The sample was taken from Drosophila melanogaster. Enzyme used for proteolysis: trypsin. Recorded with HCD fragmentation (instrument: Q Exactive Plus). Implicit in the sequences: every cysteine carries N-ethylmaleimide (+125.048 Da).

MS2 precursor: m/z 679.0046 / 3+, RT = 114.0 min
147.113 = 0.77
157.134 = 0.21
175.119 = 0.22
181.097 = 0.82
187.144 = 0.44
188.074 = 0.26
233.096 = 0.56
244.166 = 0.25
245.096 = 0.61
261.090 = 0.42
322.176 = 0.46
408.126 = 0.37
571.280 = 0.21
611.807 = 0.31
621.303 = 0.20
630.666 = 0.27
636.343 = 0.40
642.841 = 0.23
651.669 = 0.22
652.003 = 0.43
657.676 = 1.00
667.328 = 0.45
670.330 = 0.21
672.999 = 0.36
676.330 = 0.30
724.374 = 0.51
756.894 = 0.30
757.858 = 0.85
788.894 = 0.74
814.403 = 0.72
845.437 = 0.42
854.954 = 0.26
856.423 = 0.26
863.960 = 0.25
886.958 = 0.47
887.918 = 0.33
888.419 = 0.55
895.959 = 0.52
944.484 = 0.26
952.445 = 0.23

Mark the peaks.
- y1, 147.11
- y3++, 187.14
- y10++, 642.84
- y11++, 724.37
- y12++, 788.89
- y13++, 845.44
- y14++, 895.96
- y15++, 944.48
- b2, 245.10
- y12-CH4SO++, 756.89
- y14-CH4SO++, 863.96
- y14-H2O++, 886.96
- b2-CH4SO, 181.10
- parent-CH4SO+++, 657.68
- parent-H2O+++, 673.00

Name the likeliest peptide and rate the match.
M[+15.9949]PTIEYLQDRDHM[+15.9949]IIK
Confidence: 0.99